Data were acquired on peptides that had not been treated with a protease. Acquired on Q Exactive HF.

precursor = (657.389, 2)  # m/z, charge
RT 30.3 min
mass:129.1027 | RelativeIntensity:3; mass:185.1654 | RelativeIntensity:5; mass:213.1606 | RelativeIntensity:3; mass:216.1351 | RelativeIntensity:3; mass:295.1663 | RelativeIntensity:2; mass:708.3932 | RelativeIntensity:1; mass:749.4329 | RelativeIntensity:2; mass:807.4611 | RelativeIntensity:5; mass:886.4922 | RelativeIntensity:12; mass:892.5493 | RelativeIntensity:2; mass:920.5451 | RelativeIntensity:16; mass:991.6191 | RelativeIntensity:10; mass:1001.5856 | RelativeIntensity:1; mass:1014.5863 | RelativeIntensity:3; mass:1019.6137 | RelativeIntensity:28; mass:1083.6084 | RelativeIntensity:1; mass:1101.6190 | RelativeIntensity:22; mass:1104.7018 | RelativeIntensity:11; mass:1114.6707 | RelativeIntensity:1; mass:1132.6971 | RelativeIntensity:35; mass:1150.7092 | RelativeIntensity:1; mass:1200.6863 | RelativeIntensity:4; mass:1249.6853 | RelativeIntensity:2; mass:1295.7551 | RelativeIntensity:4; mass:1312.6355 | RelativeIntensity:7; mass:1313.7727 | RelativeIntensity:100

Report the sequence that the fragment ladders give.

For the precursor at m/z 657.389 in charge state 2+, the neutral mass is 1312.763 Da.

y ions read from the C-terminal end; the starting point is water plus a proton (19.018):
y2 295.1663: +276.1485 = a gap (could be L/I + Y, in either order)
y? 749.4329: +454.2666 = a gap (residues unknown)
y? 886.4922: +137.0593 = H
y? 1014.5863: +128.0941 = K
y? 1101.6190: +87.0327 = S
y? 1200.6863: +99.0673 = V
What is left from the last y ion to MH+: 113.08 = L/I

b-ion series, N-terminus onward, starting at 1.007 (a proton):
b2 213.1606: +212.1533 = a gap (could be L/I + V, in either order)
b? 920.5451: +707.3845 = a gap (residues unknown)
b? 1019.6137: +99.0686 = V
b? 1132.6971: +113.0834 = L/I
Between the last b ion and the whole peptide (MH+ - H2O): 163.06 = Y

Across the two ladders, b 920.5451 to the complement of y 749.4329: 355.20 = a gap (residues unknown)

What the steps support is LVSKH{355.20}VLY; they leave the rest open. Mass does not tell L from I, so L stands for either.

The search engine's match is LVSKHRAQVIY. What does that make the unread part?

RAQ accounts for the 355.20 gap (calc. 355.197).
Total: 1312.762 Da calculated, 1312.763 Da from the precursor.

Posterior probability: 99%
Marked peaks: 1313.7727 precursor, 1132.6971 b10, 1019.6137 b9, 1101.6190 y9, 920.5451 b8, 886.4922 y7, 1104.7018 a10, 991.6191 a9, 185.1654 a2, 1200.6863 y10, 1014.5863 y8, 216.1351 SK internal, 213.1606 b2, 892.5493 a8, 749.4329 y6, 295.1663 y2, 1083.6084 y9-H2O